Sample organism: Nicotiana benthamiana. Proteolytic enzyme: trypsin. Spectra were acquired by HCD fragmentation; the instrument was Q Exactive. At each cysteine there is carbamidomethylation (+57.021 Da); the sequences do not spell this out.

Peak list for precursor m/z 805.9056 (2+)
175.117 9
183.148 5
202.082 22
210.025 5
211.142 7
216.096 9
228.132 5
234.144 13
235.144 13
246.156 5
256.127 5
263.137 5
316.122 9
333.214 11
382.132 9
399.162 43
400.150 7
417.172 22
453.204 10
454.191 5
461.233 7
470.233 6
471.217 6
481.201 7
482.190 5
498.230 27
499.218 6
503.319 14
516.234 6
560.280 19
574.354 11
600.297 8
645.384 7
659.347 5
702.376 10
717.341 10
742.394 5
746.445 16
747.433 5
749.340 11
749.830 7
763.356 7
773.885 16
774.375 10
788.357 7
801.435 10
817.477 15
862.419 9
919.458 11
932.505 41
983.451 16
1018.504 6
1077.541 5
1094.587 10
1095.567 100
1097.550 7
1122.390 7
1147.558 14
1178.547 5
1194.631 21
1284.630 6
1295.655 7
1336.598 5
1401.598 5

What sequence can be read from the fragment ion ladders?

Precursor at m/z 805.9056 and 2+, hence neutral mass 1609.797 Da.

y series | from C-terminus | start H2O + H+ (19.018):
y2 234.144: +215.126 = possibly K + S (order not shown)
y3 333.214: +99.070 = V
y5 503.319: +170.105 = possibly A + V, or G + L/I (order not shown)
y6 574.354: +71.035 = A
y7 645.384: +71.030 = A
y8 746.445: +101.061 = T
y9 817.477: +71.032 = A
y10 932.505: +115.028 = possibly D
y11 1095.567: +163.062 = Y
y12 1194.631: +99.064 = V
Remaining mass between the last y ion and MH+: 416.17 = residues not identified by this step

From a start of one proton (1.007), the b ions read from the N-terminal end:
b2 202.082: +201.075 = possibly N + S (order not shown)
b3 316.122: +114.040 = N
b4 417.172: +101.050 = T
b5 516.234: +99.062 = V

These singly charged ions give only part of the sequence: [201.075 Da]NTVY[115.028 Da]ATAA[170.105 Da]V[215.126 Da].

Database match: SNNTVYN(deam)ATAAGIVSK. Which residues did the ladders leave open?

- SN: calculated 201.075, observed 201.075
- N(deam): calculated 115.027, observed 115.028
- GI: calculated 170.106, observed 170.105
- SK: calculated 215.127, observed 215.126
The whole peptide comes to 1609.795 Da, against 1609.797 measured.

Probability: 99%
Ion assignments:
234.14 → y2
333.21 → y3
503.32 → y5
574.35 → y6
645.38 → y7
746.45 → y8
817.48 → y9
932.51 → y10
1095.57 → y11
1194.63 → y12
202.08 → b2
316.12 → b3
417.17 → b4
516.23 → b5
1077.54 → y11-H2O
399.16 → b4-H2O
400.15 → b4-NH3
498.23 → b5-H2O
499.22 → b5-NH3
216.10 → int. NT
235.14 → int. VY-CO
263.14 → int. VY